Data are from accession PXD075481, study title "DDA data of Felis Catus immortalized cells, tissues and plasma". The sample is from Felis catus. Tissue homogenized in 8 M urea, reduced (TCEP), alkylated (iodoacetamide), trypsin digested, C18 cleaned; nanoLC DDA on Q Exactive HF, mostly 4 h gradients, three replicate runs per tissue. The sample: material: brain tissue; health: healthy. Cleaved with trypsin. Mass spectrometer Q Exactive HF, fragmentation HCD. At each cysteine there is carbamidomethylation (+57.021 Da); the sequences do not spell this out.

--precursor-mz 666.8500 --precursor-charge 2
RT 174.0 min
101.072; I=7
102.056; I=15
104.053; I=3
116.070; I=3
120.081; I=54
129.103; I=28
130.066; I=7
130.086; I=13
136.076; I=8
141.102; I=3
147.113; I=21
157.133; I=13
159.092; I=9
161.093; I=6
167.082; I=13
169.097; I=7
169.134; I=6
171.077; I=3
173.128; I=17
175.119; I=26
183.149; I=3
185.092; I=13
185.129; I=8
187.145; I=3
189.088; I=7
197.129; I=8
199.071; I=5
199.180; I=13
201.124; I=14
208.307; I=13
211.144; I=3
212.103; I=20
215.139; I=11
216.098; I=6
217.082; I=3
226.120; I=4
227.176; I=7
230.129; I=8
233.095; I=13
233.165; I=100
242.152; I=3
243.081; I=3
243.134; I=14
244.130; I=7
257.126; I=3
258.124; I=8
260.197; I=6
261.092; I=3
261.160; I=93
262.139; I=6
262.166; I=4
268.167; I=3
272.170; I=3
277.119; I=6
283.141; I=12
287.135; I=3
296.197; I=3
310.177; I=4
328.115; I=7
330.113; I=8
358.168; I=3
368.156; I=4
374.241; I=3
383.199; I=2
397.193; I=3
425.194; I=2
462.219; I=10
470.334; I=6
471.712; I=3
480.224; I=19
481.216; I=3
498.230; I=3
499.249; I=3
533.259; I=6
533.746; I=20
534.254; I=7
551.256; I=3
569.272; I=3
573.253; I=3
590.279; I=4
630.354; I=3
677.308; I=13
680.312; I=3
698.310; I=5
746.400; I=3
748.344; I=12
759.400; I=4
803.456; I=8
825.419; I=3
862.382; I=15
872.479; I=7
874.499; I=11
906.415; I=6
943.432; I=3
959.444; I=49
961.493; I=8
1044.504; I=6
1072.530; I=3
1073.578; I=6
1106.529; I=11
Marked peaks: y1+ at 147.11; y2+ at 261.16; y3+ at 374.24; y5+ at 630.35; y6+ at 759.40; y7+ at 872.48; b2+ at 261.09; b8+ at 959.44; b9+ at 1072.53; y1-H2O+ at 129.10; y1-NH3+ at 130.09; y2-NH3+ at 244.13; b2-H2O+ at 243.08; b3-H2O+ at 330.11; a1+ at 102.06; a2+ at 233.10; int LEQQ at 499.25; imm(Q) at 101.07; imm(M) at 104.05
Candidates: {"EMSLLEQQINK": "99%"}
Explained intensity: 28% | Bonds covered: 7 of 10 | Protein match: Reticulon (RTN3, A0ABI8AGP9) | Organism: Felis catus | Neutral mass: 1331.685 Da